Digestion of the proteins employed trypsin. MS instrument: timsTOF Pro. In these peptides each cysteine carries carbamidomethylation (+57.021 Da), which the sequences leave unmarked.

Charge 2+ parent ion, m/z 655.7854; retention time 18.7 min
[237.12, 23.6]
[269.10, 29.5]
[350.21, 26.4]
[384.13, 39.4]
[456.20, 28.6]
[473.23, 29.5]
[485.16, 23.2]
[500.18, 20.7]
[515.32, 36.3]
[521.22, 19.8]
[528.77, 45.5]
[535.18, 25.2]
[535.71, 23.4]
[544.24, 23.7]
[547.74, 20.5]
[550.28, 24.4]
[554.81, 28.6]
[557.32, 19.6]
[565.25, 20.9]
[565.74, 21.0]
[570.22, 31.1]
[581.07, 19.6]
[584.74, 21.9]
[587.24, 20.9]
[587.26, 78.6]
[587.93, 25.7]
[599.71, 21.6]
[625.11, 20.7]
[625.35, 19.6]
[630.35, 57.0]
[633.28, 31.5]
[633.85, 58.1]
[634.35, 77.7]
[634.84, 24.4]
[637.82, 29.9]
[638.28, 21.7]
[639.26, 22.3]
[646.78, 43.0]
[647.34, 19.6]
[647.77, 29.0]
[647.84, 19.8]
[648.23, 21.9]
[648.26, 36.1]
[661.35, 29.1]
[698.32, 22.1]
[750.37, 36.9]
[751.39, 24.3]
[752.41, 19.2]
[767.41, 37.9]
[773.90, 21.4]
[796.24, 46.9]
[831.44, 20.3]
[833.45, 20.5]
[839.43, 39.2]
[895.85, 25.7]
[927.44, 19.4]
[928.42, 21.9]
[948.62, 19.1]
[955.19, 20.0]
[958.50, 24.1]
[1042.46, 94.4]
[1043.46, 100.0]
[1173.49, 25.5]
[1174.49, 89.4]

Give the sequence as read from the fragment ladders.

Precursor (2+) at m/z 655.7854: neutral mass 1309.556 Da.

For the y series, read from the C-terminus and start from water plus a proton (19.018):
y ion 515.32: +496.30 = a gap of unknown composition
y ion 630.35: +115.03 = D
y ion 767.41: +137.06 = H
y ion 927.44: +160.03 = C(+57.02)
y ion 1042.46: +115.02 = D
y ion 1173.49: +131.03 = M
From the last y ion up to MH+: 137.07 = H

b series (read from the N-terminus; start 1.007, a proton):
b2 269.10: +268.09 = a gap, perhaps H + M
b3 384.13: +115.03 = D
b ion 796.24: +412.11 = a gap of unknown composition
(MH+ - H2O) less the final b ion: 496.31 = a gap of unknown composition

From these steps alone: HMDCHD(496.30 Da).

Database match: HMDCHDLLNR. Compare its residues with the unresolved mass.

496.30 = LLNR (calculated 496.312)
Its calculated mass is 1309.566 Da, and the precursor gives 1309.556.

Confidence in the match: confident, 99%
Peak identities: 515.32: y(4)+, 630.35: y(5)+, 767.41: y(6)+, 927.44: y(7)+, 1042.46: y(8)+, 1173.49: y(9)+, 587.26: y(9)++, 269.10: b(2)+, 384.13: b(3)+, 796.24: b(6)+, 750.37: y(6)-NH3+, 646.78: p-H2O++